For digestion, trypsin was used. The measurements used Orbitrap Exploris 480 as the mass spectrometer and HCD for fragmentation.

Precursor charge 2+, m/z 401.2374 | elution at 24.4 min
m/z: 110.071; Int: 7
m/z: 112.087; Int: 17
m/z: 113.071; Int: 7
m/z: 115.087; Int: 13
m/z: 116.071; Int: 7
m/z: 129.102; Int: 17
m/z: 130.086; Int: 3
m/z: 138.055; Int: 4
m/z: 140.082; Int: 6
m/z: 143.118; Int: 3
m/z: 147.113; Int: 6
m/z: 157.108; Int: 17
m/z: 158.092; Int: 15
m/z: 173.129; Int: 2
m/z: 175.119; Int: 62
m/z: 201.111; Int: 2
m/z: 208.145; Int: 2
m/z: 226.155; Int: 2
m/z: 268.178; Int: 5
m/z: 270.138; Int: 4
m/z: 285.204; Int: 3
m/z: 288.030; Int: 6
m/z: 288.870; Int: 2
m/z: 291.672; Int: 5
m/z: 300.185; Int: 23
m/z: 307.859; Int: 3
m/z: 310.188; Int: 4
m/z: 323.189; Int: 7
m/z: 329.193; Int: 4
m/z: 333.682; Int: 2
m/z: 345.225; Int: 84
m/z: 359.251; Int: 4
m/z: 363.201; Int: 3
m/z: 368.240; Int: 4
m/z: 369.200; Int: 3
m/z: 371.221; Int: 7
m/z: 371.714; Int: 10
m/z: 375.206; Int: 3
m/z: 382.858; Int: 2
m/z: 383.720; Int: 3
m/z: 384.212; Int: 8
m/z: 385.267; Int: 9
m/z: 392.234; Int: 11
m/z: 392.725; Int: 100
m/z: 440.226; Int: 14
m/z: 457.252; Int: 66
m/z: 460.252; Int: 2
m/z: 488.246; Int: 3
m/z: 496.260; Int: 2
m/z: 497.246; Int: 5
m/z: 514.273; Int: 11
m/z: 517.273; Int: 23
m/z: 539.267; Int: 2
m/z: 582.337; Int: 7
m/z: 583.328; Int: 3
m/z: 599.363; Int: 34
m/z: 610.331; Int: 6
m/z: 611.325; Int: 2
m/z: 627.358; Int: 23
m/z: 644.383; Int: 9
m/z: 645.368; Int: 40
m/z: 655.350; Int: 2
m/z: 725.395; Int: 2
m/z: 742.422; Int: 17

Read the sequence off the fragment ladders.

The precursor, m/z 401.2374 with charge state 2+, has neutral mass 800.460 Da.

From a start of water plus a proton (19.018), the y ions read from the C-terminal end:
y1 175.119: +156.101 = R
y3 345.225: +170.106 = a gap consistent with A + V, or G + L/I
y4 460.252: +115.027 = D
y5 517.273: +57.021 = G
y6 645.368: +128.095 = K
MH+ minus the last y ion: 156.10 = R

b-ion series, N-terminus onward, starting at 1.007 (a proton):
b2 285.204: +284.197 = a gap consistent with K + R
b4 457.252: +172.048 = a gap consistent with D + G
b5 514.273: +57.021 = G
b6 627.358: +113.085 = L/I
Whole peptide (MH+, less water) minus the last b ion: 156.10 = R

The assignment is RKGDGLR, and calculation gives its mass as 800.462 Da. Caveat: nothing in these steps tells L from I.

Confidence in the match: 0.99
Assignments: 392.725 = precursor-NH3²⁺, 345.225 = y3, 457.252 = b4, 175.119 = y1, 645.368 = y6, 599.363 = a6, 517.273 = y5, 627.358 = b6, 157.108 = y1-H2O, 112.087 = imm(R-NH3), 158.092 = y1-NH3, 440.226 = b4-NH3, 514.273 = b5, 392.234 = precursor-H2O²⁺, 323.189 = y6²⁺, 610.331 = b6-NH3, 497.246 = b5-NH3, 268.178 = b2-NH3, 285.204 = b2, 496.260 = b5-H2O, 460.252 = y4